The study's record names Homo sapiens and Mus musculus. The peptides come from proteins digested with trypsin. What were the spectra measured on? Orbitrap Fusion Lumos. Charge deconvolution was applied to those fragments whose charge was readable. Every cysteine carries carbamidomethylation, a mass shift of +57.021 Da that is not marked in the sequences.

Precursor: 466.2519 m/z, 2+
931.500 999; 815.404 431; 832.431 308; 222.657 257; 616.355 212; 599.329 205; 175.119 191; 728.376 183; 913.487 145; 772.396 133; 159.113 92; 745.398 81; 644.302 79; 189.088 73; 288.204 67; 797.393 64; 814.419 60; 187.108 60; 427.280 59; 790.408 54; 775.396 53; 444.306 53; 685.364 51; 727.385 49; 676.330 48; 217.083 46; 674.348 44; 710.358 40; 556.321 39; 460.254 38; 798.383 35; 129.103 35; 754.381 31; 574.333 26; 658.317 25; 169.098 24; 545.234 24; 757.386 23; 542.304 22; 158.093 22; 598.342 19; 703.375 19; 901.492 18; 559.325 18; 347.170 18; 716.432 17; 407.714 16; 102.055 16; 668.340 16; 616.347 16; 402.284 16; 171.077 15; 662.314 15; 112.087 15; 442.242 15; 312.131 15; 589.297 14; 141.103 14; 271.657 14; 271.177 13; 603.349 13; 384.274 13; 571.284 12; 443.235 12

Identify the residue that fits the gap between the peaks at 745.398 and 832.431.
Between the peaks lies a gap of 87.033, matching serine (S), for which the residue mass is 87.032.

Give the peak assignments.
175.119 -> y_1; 288.204 -> y_2; 444.306 -> y_3; 616.355 -> y_5; 745.398 -> y_6; 832.431 -> y_7; 187.108 -> b_2; 644.302 -> b_6; 757.386 -> b_7; 158.093 -> y_1-NH3; 271.177 -> y_2-NH3; 427.280 -> y_3-NH3; 542.304 -> y_4-NH3; 271.657 -> y_4-NH3++; 598.342 -> y_5-H2O; 599.329 -> y_5-NH3; 727.385 -> y_6-H2O; 728.376 -> y_6-NH3; 814.419 -> y_7-H2O; 815.404 -> y_7-NH3; 407.714 -> y_7-H2O++; 169.098 -> b_2-H2O; 159.113 -> a_2; 931.500 -> parent; 189.088 -> SE-CO internal; 217.083 -> SE internal; 442.242 -> GDRL internal; 102.055 -> Imm-E; 112.087 -> Imm-R-NH3

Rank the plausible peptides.
VSEGDRLR (confidence 99%)